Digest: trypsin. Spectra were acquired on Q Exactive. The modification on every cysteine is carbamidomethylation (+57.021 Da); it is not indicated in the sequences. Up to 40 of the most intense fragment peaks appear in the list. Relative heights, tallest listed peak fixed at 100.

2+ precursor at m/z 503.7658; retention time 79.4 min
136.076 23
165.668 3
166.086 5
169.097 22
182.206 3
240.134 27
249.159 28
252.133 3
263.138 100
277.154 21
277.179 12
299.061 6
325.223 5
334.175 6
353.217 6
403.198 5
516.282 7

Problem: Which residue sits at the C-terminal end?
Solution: That is phenylalanine (F).

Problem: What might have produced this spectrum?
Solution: {"LYVEPAAPF": "99%"}

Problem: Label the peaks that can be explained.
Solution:
263.14	y2
249.16	a2
240.13	internal PAA
136.08	immonium Y
169.10	internal PA
277.15	b2
334.18	y3
166.09	y1

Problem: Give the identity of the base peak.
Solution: For m/z 263.138, the assignment is y2: the last 2 residues (PF), charge 1+.

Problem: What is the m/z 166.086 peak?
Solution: At m/z 166.086: y1, corresponding to the last residue (F), charge 1+.